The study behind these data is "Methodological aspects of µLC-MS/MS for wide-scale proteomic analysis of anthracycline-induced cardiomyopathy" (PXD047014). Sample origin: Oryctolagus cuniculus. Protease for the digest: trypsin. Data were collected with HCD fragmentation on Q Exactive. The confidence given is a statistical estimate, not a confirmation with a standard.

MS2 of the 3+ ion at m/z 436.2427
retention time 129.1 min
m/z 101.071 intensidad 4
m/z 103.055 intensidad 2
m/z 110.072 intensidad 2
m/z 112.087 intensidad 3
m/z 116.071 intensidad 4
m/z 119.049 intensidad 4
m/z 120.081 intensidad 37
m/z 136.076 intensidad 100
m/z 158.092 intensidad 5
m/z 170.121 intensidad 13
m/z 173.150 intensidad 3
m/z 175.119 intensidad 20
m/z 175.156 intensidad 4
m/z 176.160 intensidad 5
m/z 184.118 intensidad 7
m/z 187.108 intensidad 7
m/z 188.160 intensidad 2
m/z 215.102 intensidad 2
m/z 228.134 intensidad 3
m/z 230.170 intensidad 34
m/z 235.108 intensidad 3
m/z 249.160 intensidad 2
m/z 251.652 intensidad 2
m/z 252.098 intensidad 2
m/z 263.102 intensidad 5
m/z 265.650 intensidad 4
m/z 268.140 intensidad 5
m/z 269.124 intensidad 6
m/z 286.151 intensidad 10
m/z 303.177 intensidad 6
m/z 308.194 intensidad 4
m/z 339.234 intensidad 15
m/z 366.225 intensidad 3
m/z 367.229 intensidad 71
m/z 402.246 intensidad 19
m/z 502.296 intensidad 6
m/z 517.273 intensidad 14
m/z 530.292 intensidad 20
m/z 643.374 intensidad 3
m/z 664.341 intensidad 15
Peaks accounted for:
175.119  y1 +R
303.177  y2 +Q
402.246  y3 +V
517.273  y4 +D
664.341  y5 +F
367.229  b1 +(+229.16)-H
184.118  b1²⁺
530.292  b2 +Y
265.650  b2²⁺
643.374  b3 +L
158.092  y1-NH3
286.151  y2-NH3
339.234  a1
502.296  a2
187.108  int(DV-CO)
215.102  int(DV)
228.134  int(VQ)
235.108  int(FD-CO)
263.102  int(FD)
101.071  imm. Q
110.072  imm. H
112.087  imm. R-NH3
120.081  imm. F
136.076  imm. Y
230.170  whole tag
Putative peptide: (+229.16)-HYLFDVQR - 0.99
Modifications: a TMT 6/10/11-plex tag on the N-terminus
Backbone bonds with an ion: 7 of 7
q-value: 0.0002
Stretches of unproven order: none